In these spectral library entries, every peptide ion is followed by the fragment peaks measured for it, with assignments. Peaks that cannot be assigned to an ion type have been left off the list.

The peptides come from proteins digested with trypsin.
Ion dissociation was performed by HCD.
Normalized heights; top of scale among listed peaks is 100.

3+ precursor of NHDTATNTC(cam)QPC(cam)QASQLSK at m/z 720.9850
230.0960 9 int. PC(cam)-CO
234.1447 17 y2
252.1091 20 b2
258.0903 11 int. PC(cam)
289.0964 18 int. C(cam)Q
347.2297 11 y3
367.1367 11 b3
386.1494 11 int. C(cam)QP
428.1818 22 b8(2+)
509.7513 53 y9(2+)
521.2101 7 b5-H2O
539.2216 14 b5
562.3218 13 y5
563.2245 8 b10-H2O(2+)
563.7174 11 b10-NH3(2+)
572.2288 13 b10(2+)
573.7807 8 y10(2+)
622.2568 17 b6-H2O
633.3553 15 y6
640.2668 13 b6
714.9814 7 parent-H2O(3+)
736.3018 8 b7-H2O
754.3105 20 b7
800.3129 7 b14(2+)
837.3503 14 b8-H2O
855.3599 21 b8
1015.3853 13 b9
1018.4957 100 y9
1143.4404 26 b10
1146.5597 10 y10
ID confidence: 0.99

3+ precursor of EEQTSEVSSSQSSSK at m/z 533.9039
321.1775 29 y3
399.1848 38 y8(2+)
408.2090 32 y4
470.1877 24 b4-H2O
519.2385 16 y5-NH3
536.2643 20 y5
623.2968 41 y6
686.2619 22 b6-H2O
704.2708 26 b6
710.3296 65 y7
797.3610 100 y8
1025.4712 16 y10
ID confidence: 0.99

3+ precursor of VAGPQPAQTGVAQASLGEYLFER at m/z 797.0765
171.1125 10 b2
172.1078 8 int. AQ-CO
175.1189 22 y1
200.1024 20 int. AQ
226.1186 18 y3(2+)
297.1548 17 int. QPA
304.1610 11 y2
354.1761 9 int. AGPQ
451.2278 15 y3
453.2446 25 b5
564.3125 17 y4
621.3348 8 b7
727.3766 28 y5
791.4041 12 parent-NH3(3+)
856.4178 19 y6
907.4572 19 b10
913.4387 100 y7
1006.5267 22 b11
1026.5238 24 y8
1077.5686 16 b12
1113.5553 40 y9
1184.5917 24 y10
1312.6437 11 y11
ID confidence: 0.99

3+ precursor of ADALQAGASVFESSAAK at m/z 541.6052
187.0714 18 b2
258.1081 21 b3
370.1845 26 y7(2+)
463.2511 32 y5
499.2516 14 b5
592.2939 42 y6
739.3604 100 y7
767.3619 21 b9-H2O
785.3824 10 b9
838.4282 11 y8
866.4336 13 b10-H2O
925.4630 10 y9
ID confidence: 0.99